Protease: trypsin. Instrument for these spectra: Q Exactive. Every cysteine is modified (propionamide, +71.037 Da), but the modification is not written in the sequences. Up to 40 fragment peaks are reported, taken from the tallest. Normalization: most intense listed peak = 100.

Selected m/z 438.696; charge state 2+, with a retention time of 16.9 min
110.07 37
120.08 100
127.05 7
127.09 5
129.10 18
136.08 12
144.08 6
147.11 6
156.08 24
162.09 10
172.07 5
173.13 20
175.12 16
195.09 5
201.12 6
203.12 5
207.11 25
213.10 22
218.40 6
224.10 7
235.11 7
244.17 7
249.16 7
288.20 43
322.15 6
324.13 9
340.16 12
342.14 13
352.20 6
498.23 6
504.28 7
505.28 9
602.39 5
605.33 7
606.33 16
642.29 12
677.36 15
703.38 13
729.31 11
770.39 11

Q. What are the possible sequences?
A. FSGSGVEGH, 99%

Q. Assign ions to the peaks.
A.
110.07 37 immonium H
120.08 100 immonium F
127.05 7 n/a
127.09 5 n/a
129.10 18 n/a
136.08 12 n/a
144.08 6 n/a
147.11 6 n/a
156.08 24 y1
162.09 10 n/a
172.07 5 n/a
173.13 20 n/a
175.12 16 n/a
195.09 5 y2-H2O
201.12 6 n/a
203.12 5 n/a
207.11 25 a2
213.10 22 y2
218.40 6 n/a
224.10 7 n/a
235.11 7 b2
244.17 7 n/a
249.16 7 n/a
288.20 43 n/a
322.15 6 n/a
324.13 9 y3-H2O
340.16 12 n/a
342.14 13 y3
352.20 6 n/a
498.23 6 y5
504.28 7 n/a
505.28 9 n/a
602.39 5 n/a
605.33 7 n/a
606.33 16 n/a
642.29 12 y7
677.36 15 n/a
703.38 13 n/a
729.31 11 y8
770.39 11 n/a

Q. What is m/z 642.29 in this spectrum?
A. At m/z 642.29: y7, corresponding to the last 7 residues (GSGVEGH), charge 1+.

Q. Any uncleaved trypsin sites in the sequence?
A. There are none.

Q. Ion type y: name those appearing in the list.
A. y1, y2, y3, y5, y7 and y8.